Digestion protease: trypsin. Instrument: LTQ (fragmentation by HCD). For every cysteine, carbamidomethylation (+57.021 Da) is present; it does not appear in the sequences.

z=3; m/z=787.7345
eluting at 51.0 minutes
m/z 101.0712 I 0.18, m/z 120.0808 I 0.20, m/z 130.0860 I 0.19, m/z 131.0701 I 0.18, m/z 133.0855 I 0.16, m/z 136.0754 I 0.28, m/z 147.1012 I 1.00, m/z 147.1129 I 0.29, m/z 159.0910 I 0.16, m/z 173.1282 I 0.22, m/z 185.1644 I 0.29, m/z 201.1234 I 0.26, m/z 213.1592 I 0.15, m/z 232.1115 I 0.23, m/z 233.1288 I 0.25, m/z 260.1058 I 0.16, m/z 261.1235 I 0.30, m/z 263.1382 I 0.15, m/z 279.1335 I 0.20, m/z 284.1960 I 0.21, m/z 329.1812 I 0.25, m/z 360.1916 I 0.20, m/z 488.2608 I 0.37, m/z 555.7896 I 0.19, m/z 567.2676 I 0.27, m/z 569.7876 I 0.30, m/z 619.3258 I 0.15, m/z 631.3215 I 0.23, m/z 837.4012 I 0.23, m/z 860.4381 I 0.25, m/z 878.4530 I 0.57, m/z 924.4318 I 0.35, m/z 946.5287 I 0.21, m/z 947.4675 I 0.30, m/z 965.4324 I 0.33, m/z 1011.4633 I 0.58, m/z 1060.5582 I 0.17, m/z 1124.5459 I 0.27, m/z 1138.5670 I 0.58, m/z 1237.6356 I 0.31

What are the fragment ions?
147.1129 [y1+ +K], 837.4012 [y7+], 924.4318 [y8+ +S], 1011.4633 [y9+ +S], 1124.5459 [y10+ +L], 260.1058 [b2+ +CV], 567.2676 [b5+ +AVH], 878.4530 [b8+ +PTL], 488.2608 [b9++ +P], 1138.5670 [b10+ +Y], 569.7876 [b10++], 1237.6356 [b11+ +V], 619.3258 [b11++], 130.0860 [y1-NH3+], 947.4675 [y9-CH4SO+], 860.4381 [b8-H2O+], 232.1115 [a2+], 173.1282 [internal LS-CO], 185.1644 [internal VL-CO], 201.1234 [internal LS], 213.1592 [internal VL], 233.1288 [internal PY-CO], 261.1235 [internal PY], 263.1382 [internal YV], 360.1916 [internal PYV], 136.0754 [imm Y]

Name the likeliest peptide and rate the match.
CVAVHPTLPYVLSSSDDM(ox)LIK (confidence 0.99)